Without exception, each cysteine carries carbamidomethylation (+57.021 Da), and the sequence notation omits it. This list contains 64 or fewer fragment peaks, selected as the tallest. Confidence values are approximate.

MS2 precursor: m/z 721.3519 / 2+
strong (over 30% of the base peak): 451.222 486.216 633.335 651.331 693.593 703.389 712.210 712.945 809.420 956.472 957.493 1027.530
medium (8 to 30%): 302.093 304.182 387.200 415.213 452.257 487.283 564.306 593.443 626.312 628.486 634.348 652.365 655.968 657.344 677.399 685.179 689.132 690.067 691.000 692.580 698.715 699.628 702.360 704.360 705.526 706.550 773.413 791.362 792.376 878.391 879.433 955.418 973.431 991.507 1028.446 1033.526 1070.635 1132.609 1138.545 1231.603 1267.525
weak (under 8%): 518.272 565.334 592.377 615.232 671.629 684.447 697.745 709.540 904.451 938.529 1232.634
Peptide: DADLAFSASLFER - confident
Calculated monoisotopic mass: 1440.6885 Da
Intensity explained: 42%
Neutral mass: 1440.689 Da
Stretches of unproven order: D1-D3, S7-A8, E12-R13
Annotation: 451.22 = y3; 564.31 = y4; 651.33 = y5; 809.42 = y7; 956.47 = y8; 1027.53 = y9; 302.09 = b3; 486.22 = b5; 791.36 = b8; 878.39 = b9; 991.51 = b10; 1138.55 = b11; 633.34 = y5-H2O; 704.36 = y6-H2O; 792.38 = y7-NH3; 973.43 = b10-H2O; 634.35 = y5-H2O isotope

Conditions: Experimental condition: run type: standard; material: synthetic tryptic peptide pool. The instrument in this experiment was Orbitrap Fusion ETD; ions were fragmented by CID. Source: synthetic peptides.